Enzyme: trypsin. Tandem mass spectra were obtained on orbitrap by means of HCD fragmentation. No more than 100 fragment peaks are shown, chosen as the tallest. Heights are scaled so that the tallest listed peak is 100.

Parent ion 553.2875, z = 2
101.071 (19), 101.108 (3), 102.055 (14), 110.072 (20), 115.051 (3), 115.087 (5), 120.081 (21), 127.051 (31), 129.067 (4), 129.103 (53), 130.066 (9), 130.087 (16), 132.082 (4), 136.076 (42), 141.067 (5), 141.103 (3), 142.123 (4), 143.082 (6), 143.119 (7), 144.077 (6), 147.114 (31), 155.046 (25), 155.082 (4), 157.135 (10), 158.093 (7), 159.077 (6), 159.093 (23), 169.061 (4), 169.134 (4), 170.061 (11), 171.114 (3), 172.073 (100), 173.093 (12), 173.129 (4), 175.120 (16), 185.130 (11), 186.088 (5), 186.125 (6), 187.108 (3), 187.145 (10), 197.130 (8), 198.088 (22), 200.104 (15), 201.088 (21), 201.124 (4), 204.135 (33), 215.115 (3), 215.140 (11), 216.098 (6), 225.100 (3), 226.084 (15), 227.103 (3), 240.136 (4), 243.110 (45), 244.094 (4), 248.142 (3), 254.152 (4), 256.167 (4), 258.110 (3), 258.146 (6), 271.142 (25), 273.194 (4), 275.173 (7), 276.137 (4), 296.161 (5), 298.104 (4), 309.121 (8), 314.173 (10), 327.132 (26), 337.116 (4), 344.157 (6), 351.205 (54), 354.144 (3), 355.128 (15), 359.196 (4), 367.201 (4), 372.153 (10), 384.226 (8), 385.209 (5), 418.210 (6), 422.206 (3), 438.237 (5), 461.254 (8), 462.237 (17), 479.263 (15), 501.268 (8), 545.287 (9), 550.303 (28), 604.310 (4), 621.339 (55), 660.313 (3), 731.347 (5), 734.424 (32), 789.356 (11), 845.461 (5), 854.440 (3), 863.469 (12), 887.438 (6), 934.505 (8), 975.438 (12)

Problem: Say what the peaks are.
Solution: 147.114: y1, 204.135: y2, 351.205: y3, 479.263: y4, 550.303: y5, 621.339: y6, 734.424: y7, 863.469: y8, 934.505: y9, 172.073: b2, 243.110: b3, 372.153: b4, 129.103: y1-H2O, 130.087: y1-NH3, 186.125: y2-H2O, 187.108: y2-NH3, 461.254: y4-H2O, 462.237: y4-NH3, 604.310: y6-NH3, 845.461: y8-H2O, 155.046: b2-NH3, 225.100: b3-H2O, 226.084: b3-NH3, 354.144: b4-H2O, 355.128: b4-NH3, 144.077: a2, 215.115: a3, 344.157: a4, 115.087: int AA-CO, 143.082: int AA, 157.135: int IA-CO, 158.093: int NA-CO, 173.093: int AE-CO, 185.130: int IA, 186.088: int NA, 200.104: int AQ, 201.088: int AE, 248.142: int QF-CO, 256.167: int IAA, 271.142: int AAQ, 276.137: int QF, 296.161: int AEI-H2O, 314.173: int AEI, 384.226: int IAAQ, 385.209: int AEIA, 418.210: int AAQF, 101.071: imm Q, 101.108: imm K, 102.055: imm E, 120.081: imm F

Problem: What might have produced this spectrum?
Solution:
- GNAEIAAQFGK 99%